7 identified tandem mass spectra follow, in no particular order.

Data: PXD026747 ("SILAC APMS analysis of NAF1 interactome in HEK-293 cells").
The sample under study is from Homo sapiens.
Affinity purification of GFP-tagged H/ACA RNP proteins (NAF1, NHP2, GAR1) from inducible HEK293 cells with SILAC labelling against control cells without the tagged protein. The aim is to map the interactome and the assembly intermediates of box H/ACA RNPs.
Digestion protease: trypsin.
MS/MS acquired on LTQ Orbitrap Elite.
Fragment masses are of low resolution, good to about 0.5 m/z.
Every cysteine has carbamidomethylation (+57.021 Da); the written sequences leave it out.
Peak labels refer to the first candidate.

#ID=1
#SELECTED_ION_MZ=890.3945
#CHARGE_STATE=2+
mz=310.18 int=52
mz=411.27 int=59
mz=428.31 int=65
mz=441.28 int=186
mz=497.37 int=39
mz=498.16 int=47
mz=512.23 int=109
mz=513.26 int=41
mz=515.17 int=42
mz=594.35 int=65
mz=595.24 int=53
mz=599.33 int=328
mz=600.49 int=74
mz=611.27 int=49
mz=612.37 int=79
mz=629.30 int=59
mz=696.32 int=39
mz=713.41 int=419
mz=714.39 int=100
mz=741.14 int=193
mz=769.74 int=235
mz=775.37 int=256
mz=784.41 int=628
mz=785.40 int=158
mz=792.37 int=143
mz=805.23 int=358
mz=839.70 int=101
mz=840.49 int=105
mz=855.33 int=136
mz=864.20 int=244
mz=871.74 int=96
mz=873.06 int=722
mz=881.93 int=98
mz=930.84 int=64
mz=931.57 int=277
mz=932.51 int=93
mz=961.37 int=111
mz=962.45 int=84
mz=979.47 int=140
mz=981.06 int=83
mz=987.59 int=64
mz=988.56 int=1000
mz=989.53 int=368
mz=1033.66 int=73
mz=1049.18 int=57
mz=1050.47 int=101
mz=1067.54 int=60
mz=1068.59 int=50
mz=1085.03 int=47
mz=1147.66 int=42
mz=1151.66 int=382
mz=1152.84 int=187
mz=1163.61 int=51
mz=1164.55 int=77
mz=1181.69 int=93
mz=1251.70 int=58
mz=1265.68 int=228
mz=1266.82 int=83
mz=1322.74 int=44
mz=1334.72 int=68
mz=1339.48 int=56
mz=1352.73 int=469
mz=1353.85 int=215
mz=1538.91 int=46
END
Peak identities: y2 at 310.18, y3 at 441.28, y4 at 512.23, y5 at 599.33, y6 at 713.41, y7 at 784.41, y8 at 931.57, y9 at 988.56, y10 at 1151.66, y11 at 1265.68, y12 at 1352.73, y13++ at 741.14, y14++ at 769.74, y15++ at 805.23, b5 at 428.31, b6 at 515.17, b7 at 629.30, b8 at 792.37, b11 at 1067.54, b12 at 1181.69, y6-NH3 at 696.32, y12-H2O at 1334.72, b5-NH3 at 411.27, b6-H2O at 497.37, b6-NH3 at 498.16, b7-H2O at 611.27, b7-NH3 at 612.37, b8-NH3 at 775.37, b10-NH3 at 979.47, b11-NH3 at 1050.47, b12-H2O at 1163.61, b12-NH3 at 1164.55, b13-NH3 at 1251.70, b14-NH3 at 1322.74, y4 isotope at 513.26, y5 isotope at 600.49, y6 isotope at 714.39, y7 isotope at 785.40, y8 isotope at 932.51, y9 isotope at 989.53, b11 isotope at 1068.59, y10 isotope at 1152.84, y11 isotope at 1266.82, y12 isotope at 1353.85
Top hit: GNAGQSNYGFANSAMER[+6.0201]
Probability: 0.99
Calculated mass: 1778.7738 Da

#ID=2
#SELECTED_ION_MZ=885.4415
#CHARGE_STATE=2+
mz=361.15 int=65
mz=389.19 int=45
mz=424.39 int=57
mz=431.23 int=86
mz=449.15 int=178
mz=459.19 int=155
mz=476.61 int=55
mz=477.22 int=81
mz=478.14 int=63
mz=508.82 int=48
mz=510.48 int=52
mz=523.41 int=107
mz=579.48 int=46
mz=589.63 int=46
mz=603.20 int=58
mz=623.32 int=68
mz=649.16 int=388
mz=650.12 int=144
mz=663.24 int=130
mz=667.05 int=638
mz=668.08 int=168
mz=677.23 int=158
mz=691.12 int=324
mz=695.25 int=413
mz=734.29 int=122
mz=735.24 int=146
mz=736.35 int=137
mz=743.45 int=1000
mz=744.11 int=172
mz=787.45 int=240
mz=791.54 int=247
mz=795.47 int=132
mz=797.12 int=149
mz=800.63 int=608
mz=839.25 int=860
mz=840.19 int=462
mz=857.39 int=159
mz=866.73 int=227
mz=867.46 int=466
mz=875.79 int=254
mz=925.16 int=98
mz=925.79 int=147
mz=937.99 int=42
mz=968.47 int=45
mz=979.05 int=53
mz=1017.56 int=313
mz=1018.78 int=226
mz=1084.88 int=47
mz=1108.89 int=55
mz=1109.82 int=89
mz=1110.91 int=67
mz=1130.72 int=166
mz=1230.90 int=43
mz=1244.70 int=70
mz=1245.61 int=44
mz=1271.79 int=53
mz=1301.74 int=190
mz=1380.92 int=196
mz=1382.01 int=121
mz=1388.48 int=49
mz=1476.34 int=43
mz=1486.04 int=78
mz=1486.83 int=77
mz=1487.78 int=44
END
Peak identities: y3 at 424.39, y4 at 523.41, y6 at 787.45, y8 at 1017.56, y9 at 1130.72, y10 at 1244.70, y11 at 1301.74, y12++ at 695.25, y13++ at 743.45, y14++ at 800.63, y14-H2O++ at 791.54, b7-NH3 at 623.32, y10 isotope at 1245.61
Top hit: VANPSGNLTETYVQDR[+6.0201]
Probability: 0.99
Calculated mass: 1768.8687 Da

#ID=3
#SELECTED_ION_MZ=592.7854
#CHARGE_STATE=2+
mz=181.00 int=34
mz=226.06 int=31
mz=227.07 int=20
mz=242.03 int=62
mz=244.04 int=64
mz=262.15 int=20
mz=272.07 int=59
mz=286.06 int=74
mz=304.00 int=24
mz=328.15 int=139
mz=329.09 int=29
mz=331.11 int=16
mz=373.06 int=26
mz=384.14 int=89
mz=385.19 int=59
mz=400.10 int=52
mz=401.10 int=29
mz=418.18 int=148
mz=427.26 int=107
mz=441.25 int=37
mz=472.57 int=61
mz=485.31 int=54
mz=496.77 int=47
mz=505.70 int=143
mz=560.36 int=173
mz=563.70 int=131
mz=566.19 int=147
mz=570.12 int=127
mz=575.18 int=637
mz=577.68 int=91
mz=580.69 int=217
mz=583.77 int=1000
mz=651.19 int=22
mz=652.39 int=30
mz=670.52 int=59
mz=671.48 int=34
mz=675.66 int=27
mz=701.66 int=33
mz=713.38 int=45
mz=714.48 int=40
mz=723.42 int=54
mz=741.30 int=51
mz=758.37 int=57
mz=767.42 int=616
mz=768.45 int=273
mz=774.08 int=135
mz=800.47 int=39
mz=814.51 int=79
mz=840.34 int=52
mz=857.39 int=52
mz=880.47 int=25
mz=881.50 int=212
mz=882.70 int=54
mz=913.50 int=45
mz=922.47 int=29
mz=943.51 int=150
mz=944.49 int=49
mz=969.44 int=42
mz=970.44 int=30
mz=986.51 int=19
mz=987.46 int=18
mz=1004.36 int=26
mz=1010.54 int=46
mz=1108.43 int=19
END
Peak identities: y2 at 328.15, y3 at 427.26, y5 at 670.52, y6 at 767.42, y6++ at 384.14, y7 at 881.50, y7++ at 441.25, y8 at 1010.54, y8++ at 505.70, b3 at 304.00, b4 at 418.18, b7 at 758.37, b8 at 857.39, b9 at 1004.36, y5-H2O at 652.39, b3-H2O at 286.06, b4-H2O at 400.10, b7-NH3 at 741.30, b8-NH3 at 840.34, b9-H2O at 986.51, parent-H2O++ at 583.77, y5 isotope at 671.48, y6 isotope at 768.45, y7 isotope at 882.70
Top hit: SSENPNEVFR[+6.0201]
Probability: 0.99
Calculated mass: 1183.5565 Da

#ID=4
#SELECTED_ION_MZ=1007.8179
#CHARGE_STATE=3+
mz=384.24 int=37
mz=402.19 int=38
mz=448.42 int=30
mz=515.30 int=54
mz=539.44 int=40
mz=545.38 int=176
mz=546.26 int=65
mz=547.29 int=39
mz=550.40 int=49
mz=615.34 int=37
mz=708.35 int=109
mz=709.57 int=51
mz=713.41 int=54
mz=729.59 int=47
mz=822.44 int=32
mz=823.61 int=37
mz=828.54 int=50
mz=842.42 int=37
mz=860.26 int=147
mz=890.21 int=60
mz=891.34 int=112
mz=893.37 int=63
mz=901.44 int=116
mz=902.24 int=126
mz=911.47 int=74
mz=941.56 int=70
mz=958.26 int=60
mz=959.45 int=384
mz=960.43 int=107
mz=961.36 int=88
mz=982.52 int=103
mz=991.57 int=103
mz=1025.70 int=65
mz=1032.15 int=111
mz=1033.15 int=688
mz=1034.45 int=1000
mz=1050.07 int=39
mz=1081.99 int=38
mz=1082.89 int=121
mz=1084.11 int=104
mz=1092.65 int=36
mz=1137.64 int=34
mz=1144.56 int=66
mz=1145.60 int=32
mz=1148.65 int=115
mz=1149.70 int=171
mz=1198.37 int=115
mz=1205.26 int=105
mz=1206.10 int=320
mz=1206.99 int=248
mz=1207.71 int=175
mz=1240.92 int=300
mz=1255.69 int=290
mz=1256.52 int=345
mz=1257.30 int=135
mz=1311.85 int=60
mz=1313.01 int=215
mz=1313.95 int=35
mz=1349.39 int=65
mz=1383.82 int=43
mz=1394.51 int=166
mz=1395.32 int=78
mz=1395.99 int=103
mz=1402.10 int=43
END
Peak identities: y4 at 448.42, y5 at 545.38, y6 at 708.35, y7 at 823.61, y10 at 1144.56, y18++ at 1032.15, b5 at 402.19, b6 at 515.30, b9 at 860.26, b10 at 959.45, y8-NH3 at 893.37, y11-H2O at 1255.69, y11-NH3 at 1256.52, b5-H2O at 384.24, b9-H2O at 842.42, b10-H2O at 941.56, b22-H2O++ at 1148.65, y5 isotope at 546.26, b10 isotope at 960.43, y10 isotope at 1145.60
Top hit: SGDAAIVDMVPGK[+4.0251]PM[+15.9949]CVESFSDYPPLGR[+6.0201]
Probability: 0.90
Calculated mass: 3020.4327 Da

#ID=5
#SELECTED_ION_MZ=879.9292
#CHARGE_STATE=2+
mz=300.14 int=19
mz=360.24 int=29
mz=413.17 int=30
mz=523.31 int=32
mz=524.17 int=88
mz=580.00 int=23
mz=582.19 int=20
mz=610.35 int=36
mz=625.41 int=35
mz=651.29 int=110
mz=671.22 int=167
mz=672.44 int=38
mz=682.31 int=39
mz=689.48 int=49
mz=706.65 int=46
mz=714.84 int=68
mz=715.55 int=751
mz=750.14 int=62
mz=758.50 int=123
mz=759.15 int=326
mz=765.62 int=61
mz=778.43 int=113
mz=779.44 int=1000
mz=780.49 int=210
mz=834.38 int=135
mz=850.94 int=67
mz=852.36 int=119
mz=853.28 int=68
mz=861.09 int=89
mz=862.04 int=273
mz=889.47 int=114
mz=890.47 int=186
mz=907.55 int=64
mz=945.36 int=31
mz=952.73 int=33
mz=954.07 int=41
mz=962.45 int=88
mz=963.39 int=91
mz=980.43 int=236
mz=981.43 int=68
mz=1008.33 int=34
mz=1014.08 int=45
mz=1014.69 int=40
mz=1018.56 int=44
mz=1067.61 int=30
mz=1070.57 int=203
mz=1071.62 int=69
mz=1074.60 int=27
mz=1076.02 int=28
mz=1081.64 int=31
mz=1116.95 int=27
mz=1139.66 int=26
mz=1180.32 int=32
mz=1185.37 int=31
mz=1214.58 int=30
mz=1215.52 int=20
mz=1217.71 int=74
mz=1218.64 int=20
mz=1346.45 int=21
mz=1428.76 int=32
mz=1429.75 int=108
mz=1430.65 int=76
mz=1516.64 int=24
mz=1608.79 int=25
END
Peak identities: y3 at 413.17, y5 at 625.41, y6 at 682.31, y7 at 779.44, y8 at 907.55, y9 at 1070.57, y10 at 1217.71, y12 at 1429.75, y12++ at 715.55, y13 at 1516.64, y13++ at 759.15, b7 at 852.36, b8 at 980.43, b14 at 1608.79, y8-H2O at 889.47, y8-NH3 at 890.47, b5-H2O at 524.17, b6-H2O at 671.22, b7-H2O at 834.38, b8-H2O at 962.45, b8-NH3 at 963.39, b11-NH3 at 1214.58, y7 isotope at 780.49, b7 isotope at 853.28, b8 isotope at 981.43, y9 isotope at 1071.62, b11-NH3 isotope at 1215.52, y10 isotope at 1218.64, y12 isotope at 1430.65
Top hit: ELSPDFYQPGPDYVK[+4.0251]
Probability: 0.99
Calculated mass: 1757.8450 Da

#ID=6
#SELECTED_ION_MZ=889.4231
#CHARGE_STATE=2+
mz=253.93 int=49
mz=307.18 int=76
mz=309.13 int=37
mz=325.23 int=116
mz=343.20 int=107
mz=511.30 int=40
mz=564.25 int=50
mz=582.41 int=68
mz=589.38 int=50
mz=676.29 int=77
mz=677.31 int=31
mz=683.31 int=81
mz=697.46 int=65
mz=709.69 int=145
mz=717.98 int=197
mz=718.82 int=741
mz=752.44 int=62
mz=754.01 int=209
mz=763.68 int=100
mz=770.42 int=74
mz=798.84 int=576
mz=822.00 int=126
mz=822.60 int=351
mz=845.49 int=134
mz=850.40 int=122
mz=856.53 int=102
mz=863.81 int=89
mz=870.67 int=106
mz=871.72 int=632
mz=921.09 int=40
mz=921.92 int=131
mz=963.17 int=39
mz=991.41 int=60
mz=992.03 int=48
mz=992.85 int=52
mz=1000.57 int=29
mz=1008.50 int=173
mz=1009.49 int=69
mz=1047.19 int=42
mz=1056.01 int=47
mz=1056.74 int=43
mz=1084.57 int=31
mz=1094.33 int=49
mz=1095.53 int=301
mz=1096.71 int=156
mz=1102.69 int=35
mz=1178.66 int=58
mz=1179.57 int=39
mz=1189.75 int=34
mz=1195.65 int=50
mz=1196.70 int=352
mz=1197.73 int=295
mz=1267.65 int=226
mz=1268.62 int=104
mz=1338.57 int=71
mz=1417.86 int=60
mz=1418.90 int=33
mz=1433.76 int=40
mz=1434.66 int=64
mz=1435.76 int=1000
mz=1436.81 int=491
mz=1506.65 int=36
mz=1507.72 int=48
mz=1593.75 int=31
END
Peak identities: y5 at 589.38, y6 at 676.29, y8 at 850.40, y10 at 1008.50, y11 at 1095.53, y12 at 1196.70, y13 at 1267.65, y14 at 1338.57, y15 at 1435.76, y15++ at 718.82, y16 at 1506.65, y16++ at 754.01, y17 at 1593.75, b4 at 343.20, b6 at 511.30, b7 at 582.41, b8 at 683.31, b9 at 770.42, b13 at 1102.69, y10-NH3 at 991.41, y12-H2O at 1178.66, y15-H2O at 1417.86, y15-H2O++ at 709.69, b4-H2O at 325.23, b7-H2O at 564.25, b9-H2O at 752.44, b13-H2O at 1084.57, y6 isotope at 677.31, y10 isotope at 1009.49, y11 isotope at 1096.71, y12 isotope at 1197.73, y13 isotope at 1268.62, y15-H2O isotope at 1418.90, y15 isotope at 1436.81
Top hit: SPSAPAATSSASSSTSSYK[+4.0251]
Probability: 0.99
Calculated mass: 1776.8316 Da

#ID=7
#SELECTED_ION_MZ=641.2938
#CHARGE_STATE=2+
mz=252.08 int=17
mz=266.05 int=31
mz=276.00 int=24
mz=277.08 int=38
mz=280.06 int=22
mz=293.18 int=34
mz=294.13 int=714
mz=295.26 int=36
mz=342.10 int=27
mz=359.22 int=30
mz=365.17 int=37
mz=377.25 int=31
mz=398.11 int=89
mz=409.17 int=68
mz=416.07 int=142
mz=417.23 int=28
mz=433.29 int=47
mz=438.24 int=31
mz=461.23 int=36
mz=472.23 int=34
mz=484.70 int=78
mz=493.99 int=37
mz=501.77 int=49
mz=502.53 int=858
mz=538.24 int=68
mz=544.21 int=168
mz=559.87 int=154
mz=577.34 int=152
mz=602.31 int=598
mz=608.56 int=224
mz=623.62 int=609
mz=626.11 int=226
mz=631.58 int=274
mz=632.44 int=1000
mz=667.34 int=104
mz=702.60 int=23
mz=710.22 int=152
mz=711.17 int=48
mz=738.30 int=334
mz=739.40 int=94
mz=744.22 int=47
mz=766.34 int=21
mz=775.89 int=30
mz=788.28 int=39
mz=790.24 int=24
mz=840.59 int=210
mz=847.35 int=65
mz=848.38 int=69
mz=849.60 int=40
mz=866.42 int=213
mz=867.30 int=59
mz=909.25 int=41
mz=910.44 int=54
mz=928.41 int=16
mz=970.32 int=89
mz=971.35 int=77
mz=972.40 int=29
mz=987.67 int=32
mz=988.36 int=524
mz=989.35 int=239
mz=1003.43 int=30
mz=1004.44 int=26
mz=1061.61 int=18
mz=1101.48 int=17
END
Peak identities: y2 at 294.13, y3 at 409.17, y4 at 538.24, y5 at 667.34, y6 at 738.30, y7 at 866.42, y8 at 1003.43, y8++ at 502.53, y9++ at 559.87, b3 at 416.07, b4 at 544.21, b6 at 744.22, b8 at 988.36, y7-H2O at 848.38, b3-H2O at 398.11, b8-H2O at 970.32, parent-H2O++ at 632.44, b3 isotope at 417.23, y6 isotope at 739.40, y7 isotope at 867.30, b8 isotope at 989.35
Top hit: YDHQAEEDLR[+6.0201]
Probability: 0.99
Calculated mass: 1280.5729 Da